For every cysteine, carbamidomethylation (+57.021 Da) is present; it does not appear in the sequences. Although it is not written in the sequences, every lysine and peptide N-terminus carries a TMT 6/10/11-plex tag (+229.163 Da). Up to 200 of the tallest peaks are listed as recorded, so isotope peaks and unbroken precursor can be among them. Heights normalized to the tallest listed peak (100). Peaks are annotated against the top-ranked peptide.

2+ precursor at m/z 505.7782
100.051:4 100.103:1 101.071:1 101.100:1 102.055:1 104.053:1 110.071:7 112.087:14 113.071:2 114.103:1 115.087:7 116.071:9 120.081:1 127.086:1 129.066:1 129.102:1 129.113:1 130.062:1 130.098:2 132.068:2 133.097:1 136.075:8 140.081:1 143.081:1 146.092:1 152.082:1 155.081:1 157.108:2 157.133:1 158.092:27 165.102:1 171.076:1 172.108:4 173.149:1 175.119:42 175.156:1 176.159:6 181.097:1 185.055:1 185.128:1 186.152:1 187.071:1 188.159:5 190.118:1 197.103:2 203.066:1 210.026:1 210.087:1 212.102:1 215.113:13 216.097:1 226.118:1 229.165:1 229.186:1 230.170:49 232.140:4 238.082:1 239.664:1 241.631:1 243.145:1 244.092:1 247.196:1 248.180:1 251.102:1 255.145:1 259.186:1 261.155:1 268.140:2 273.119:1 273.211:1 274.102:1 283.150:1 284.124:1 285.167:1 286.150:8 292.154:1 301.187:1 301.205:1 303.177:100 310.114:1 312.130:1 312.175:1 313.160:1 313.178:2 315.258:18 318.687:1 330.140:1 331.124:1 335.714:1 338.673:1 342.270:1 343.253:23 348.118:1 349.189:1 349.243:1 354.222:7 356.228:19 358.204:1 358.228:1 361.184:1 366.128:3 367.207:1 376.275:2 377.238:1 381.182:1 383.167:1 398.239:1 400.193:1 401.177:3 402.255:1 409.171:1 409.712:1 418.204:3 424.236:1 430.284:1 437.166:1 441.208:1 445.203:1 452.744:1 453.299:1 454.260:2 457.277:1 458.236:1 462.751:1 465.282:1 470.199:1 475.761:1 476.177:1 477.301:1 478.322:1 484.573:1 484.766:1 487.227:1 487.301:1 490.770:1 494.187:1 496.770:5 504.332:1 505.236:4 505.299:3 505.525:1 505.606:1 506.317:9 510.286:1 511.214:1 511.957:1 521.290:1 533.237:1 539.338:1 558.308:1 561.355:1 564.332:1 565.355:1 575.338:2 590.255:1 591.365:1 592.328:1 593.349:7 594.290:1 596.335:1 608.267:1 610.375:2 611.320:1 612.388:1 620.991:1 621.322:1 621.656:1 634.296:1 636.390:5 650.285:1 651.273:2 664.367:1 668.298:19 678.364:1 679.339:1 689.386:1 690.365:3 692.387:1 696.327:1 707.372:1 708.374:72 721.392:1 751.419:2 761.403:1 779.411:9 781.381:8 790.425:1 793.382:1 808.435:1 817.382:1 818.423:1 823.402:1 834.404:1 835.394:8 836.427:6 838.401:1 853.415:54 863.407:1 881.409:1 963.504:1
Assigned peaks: 101.071 internal-AG-CO, 112.087 R-NH3 immonium, 129.066 internal-AG, 129.113 R immonium, 136.075 Y immonium, 157.108 y(1)-H2O, 158.092 y(1)-NH3, 175.119 y(1), 185.055 internal-SD-H2O, 187.071 internal-DA, 203.066 internal-SD, 215.113 y(2)-NH3, 230.170 whole tag, 232.140 y(2), 244.092 internal-DAG, 251.102 internal-YS, 274.102 internal-SDA, 285.167 y(3)-H2O, 286.150 y(3)-NH3, 303.177 y(3), 315.258 a(1), 331.124 internal-SDAG, 343.253 b(1), 348.118 internal-YSD-H2O, 366.128 internal-YSD, 400.193 y(4)-H2O, 401.177 y(4)-NH3, 418.204 y(4), 437.166 internal-YSDA, 478.322 a(2), 487.227 y(5)-H2O, 496.770 p-H2O^2, 565.355 a(3), 575.338 b(3)-H2O, 593.349 b(3), 650.285 y(6)-H2O, 651.273 y(6)-NH3, 668.298 y(6), 690.365 b(4)-H2O, 708.374 b(4), 751.419 a(5), 761.403 b(5)-H2O, 779.411 b(5), 808.435 a(6), 818.423 b(6)-H2O, 836.427 b(6)
Interpretation: IYSDAGR (0.98)
Modifications: only the fixed ones; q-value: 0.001; Taxon: Nematostella vectensis

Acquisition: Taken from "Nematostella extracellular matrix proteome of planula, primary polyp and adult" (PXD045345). This one is from Nematostella vectensis. Conditions of this sample: material: decellularized mesoglea (extracellular matrix). Cleaved with trypsin. The instrument in this experiment was Q Exactive.